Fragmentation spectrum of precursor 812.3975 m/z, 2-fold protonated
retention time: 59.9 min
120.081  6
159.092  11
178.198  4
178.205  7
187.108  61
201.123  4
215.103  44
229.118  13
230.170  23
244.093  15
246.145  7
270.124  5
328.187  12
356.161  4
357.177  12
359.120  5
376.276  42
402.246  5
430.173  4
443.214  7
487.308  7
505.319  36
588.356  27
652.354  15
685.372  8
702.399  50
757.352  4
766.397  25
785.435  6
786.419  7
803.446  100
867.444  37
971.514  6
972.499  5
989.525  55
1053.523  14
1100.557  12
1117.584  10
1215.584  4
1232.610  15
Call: DVLDQWTNM[Oxidation]EK[TMT6plex]
Probability: 99%
Modifications: oxidation on M9 and a TMT 6/10/11-plex tag on K11
Chemical formula: C67[13C]4H111N16[15N]O24S
Theoretical neutral mass: 1622.7813 Da
Precursor mass error: -0.5 ppm
Bond coverage: 9 of 10
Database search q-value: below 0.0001
From protein: Acyl-coenzyme A synthetase ACSM3, mitochondrial (Acsm3, Q3UNX5)
Residues: 57-67
Observed mass: 1622.780 Da
Order not fixed by the main ion series: D1-V2
Ions assigned: 376.276: y1, 505.319: y2, 652.354: y3, 766.397: y4, 867.444: y5, 1053.523: y6, 215.103: b2, 328.187: b3, 443.214: b4, 757.352: b6, 487.308: y2-18, 588.356: y3-64, 702.399: y4-64, 803.446: y5-64, 989.525: y6-64, 1117.584: y7-64, 1232.610: y8-64, 187.108: a2, 201.123: internal LD-28, 229.118: internal LD, 244.093: internal DQ, 357.177: internal LDQ, 430.173: internal DQW, 159.092: imm. W, 230.170: whole tag

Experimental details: The sample under study is from Mus musculus. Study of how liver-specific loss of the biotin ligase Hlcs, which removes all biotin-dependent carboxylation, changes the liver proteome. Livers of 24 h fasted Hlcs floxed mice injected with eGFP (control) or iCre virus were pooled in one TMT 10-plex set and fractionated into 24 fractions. Sample details: run type: fraction series; material: liver; genotype: Hlcs floxed; time: 24 h fasted; tmt mix: eGFP-injected control and iCre-injected Hlcs liver knockout; fraction: 21. Enzymatic digestion was performed using trypsin. Instrument: Orbitrap Fusion Lumos, HCD.